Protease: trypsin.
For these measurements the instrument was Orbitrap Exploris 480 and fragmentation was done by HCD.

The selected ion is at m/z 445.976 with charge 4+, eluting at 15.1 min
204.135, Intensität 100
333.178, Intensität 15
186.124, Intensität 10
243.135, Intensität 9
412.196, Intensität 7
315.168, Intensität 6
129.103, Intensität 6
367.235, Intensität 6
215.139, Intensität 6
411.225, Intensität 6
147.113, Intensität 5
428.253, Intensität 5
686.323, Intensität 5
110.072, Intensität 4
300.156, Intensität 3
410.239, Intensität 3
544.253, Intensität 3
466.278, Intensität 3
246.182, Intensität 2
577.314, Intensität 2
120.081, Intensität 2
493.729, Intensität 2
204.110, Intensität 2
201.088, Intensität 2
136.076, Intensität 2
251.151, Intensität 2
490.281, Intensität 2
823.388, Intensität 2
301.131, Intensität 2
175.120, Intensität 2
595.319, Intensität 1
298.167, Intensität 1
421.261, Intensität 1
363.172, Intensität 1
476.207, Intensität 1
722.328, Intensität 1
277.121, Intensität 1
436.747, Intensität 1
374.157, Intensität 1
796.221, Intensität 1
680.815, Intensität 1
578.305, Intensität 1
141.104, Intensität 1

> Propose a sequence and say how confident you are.
HLGLSSVTYHGSEHTR (0.99)

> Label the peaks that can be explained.
imm. H = 110.072 | imm. Y = 136.076 | y1 = 175.120 | b2 = 251.151 | b6 2+ = 298.167 | y9 3+ = 363.172 | y7 2+ = 412.196 | b4 = 421.261 | b5-H2O = 490.281 | y8 2+ = 493.729 | y9 2+ = 544.253 | b6-H2O = 577.314 | b6 = 595.319 | y12 2+ = 680.815 | y6 = 686.323 | y7 = 823.388

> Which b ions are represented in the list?
b2, b4 and b6.

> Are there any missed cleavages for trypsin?
Zero.

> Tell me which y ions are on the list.
y1, y6, y7, y8, y9 and y12.

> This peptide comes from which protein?
HD domain-containing protein (SAMN02745219_02159, A0A1M6I0J0, Desulfofundulus thermosubterraneus), residues 33 to 48.